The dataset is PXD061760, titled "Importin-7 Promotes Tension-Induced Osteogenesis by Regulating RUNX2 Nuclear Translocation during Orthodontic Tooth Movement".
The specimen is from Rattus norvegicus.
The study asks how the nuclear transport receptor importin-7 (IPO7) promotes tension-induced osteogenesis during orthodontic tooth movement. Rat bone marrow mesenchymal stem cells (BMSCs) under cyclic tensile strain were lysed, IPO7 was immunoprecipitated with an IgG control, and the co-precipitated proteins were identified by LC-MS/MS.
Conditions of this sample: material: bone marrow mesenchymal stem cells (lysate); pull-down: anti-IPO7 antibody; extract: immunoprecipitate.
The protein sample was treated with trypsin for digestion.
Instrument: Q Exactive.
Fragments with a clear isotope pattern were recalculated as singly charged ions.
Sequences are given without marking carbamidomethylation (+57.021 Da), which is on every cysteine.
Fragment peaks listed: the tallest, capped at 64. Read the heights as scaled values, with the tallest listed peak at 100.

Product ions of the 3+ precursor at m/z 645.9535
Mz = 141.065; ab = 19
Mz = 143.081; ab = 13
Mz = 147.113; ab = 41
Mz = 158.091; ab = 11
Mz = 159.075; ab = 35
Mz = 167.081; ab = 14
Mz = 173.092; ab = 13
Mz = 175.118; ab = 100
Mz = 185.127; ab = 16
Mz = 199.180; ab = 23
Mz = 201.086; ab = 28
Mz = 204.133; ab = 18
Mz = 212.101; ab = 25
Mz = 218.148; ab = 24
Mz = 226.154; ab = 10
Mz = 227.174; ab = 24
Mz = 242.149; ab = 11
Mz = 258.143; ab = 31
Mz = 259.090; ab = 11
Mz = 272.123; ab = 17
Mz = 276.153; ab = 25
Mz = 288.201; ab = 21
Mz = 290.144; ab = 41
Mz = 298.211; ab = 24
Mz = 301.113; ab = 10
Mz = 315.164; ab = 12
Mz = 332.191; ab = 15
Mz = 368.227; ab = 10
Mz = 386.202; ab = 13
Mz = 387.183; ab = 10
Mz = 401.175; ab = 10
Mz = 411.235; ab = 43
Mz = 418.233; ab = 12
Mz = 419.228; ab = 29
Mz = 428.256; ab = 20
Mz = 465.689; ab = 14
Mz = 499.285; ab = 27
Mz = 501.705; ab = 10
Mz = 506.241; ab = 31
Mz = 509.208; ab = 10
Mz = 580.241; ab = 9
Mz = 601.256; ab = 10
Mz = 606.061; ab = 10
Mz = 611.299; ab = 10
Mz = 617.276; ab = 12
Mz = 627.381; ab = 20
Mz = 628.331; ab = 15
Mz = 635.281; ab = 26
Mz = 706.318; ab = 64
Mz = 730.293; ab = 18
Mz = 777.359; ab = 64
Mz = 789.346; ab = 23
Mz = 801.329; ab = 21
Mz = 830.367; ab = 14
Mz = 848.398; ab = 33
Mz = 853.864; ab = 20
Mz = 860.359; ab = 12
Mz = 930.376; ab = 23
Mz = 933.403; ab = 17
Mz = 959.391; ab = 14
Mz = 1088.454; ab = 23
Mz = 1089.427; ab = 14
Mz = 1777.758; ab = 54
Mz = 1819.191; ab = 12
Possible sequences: {"ASAEGREEEEAAAETEEK": "secure"}
Calculated monoisotopic mass: 1934.8341 Da
Matched intensity: 46%
Cleavages seen: 12 of 17
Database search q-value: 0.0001
Protein: Protein flightless-1 homolog (Flii, Q5RKI5)
Position in protein: 959-976
Species: Rattus norvegicus
Neutral mass: 1934.839 Da
Residues the ladder does not order: A1-S2, G5-E8, T15-E16
Fragment annotation: 147.113 y1; 276.153 y2; 506.241 y4; 635.281 y5; 706.318 y6; 777.359 y7; 848.398 y8; 789.346 y14^2; 853.864 y15^2; 1777.758 y16; 159.075 b2; 830.367 b8; 959.391 b9; 1088.454 b10; 580.241 b11^2; 258.143 y2-H2O; 387.183 y3-H2O; 617.276 y5-H2O; 141.065 b2-H2O; 212.101 b3-H2O; 143.081 internal AA; 173.092 internal AE-CO; 201.086 internal AE; 259.090 internal EE; 272.123 internal EAA